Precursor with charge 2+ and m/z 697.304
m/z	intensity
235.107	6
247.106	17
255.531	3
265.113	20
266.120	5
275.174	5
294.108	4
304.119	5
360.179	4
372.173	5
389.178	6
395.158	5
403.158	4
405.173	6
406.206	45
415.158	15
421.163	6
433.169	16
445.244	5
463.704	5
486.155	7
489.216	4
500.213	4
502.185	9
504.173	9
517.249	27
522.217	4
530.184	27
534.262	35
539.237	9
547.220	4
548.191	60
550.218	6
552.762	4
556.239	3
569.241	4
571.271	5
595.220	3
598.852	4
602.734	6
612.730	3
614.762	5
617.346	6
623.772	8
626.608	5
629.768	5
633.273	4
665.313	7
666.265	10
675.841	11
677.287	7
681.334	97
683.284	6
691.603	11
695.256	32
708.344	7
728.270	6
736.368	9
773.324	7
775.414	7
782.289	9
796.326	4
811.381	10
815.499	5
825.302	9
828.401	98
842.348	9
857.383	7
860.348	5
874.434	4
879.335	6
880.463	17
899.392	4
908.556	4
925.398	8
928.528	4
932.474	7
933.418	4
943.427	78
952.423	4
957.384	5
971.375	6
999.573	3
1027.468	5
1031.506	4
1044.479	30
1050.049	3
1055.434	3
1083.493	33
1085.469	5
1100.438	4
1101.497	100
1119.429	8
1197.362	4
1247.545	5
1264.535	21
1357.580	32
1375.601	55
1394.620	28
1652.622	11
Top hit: EYGTDFFQMQK
Chance of being right: 0.99
Bond coverage: 9 of 10
Source protein: adenine phosphoribosyltransferase (PDIGIT_LOCUS7885, A0A9W4UEN8)
Residues: 203-213
Organism: Periconia digitata
Fragment matches:
- 265.11: a2
- 275.17: y2
- 389.18: y3-NH3
- 406.21: y3
- 433.17: b4-H2O
- 463.70: y7-NH3 2+
- 517.25: y4-NH3
- 534.26: y4
- 548.19: b5-H2O
- 623.77: y10-H2O 2+
- 681.33: y5
- 695.26: b6-H2O
- 811.38: y6-NH3
- 828.40: y6
- 842.35: b7-H2O
- 860.35: b7
- 943.43: y7
- 971.38: b8-NH3
- 1027.47: y8-NH3
- 1044.48: y8
- 1083.49: y9-H2O
- 1101.50: y9
- 1119.43: b9
- 1247.55: y10-NH3
- 1264.54: y10

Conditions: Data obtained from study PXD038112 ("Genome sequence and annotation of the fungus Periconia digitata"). Organism: Periconia digitata. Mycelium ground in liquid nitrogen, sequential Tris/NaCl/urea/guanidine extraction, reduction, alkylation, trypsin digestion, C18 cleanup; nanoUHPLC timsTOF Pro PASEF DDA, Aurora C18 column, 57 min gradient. Proteins were cut into peptides with trypsin. The instrument was timsTOF Pro.